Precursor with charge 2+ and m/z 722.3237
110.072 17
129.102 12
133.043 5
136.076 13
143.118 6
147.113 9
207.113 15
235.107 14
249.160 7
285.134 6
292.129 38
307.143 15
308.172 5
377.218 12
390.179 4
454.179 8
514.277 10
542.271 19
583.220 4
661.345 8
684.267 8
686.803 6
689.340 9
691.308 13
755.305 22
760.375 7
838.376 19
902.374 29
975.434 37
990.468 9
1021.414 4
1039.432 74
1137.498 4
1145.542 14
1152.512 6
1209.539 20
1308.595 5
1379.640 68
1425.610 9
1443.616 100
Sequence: AYGIHFATEM[Oxidation]C[Carbamidomethyl]K, secure, 99%
Modified residues: oxidation on M10 and carbamidomethylation on C11
Molecular formula: C63H94N16O19S2
Calculated monoisotopic mass: 1442.6323 Da
Bond coverage: 11 of 11
Order not fixed by the main ion series: none
Interpreted peaks: {"y8": 1039.432, "b3": 292.129, "y8-64": 975.434, "y7": 902.374, "y6": 755.305, "y10": 1209.539, "y7-64": 838.376, "b5": 542.271, "imm H": 110.072, "a2": 207.113, "y2": 307.143, "y10-64": 1145.542, "b2": 235.107, "y6-64": 691.308, "imm Y": 136.076, "y1-18": 129.102, "a5": 514.277, "y1": 147.113, "b6": 689.340, "b9": 990.468, "y5": 684.267, "y3": 454.179, "a6": 661.345, "b7": 760.375, "y11^2+": 686.803, "internal HF": 285.134, "y9": 1152.512, "imm C(cam)": 133.043, "y11-64": 1308.595, "internal GIH": 308.172, "y3-64": 390.179, "y8-18": 1021.414, "b10": 1137.498, "y4": 583.220}

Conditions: The sample derives from Arabidopsis thaliana. Conditions of this sample: strain: Col-0; material: root; treatment: biotin 150 µM, 1 h; extract: streptavidin pull-down of biotinylated proteins. Enzyme: trypsin. Run on Q Exactive HF. Fragment peaks have been charge-reduced to 1+ wherever their charge could be determined.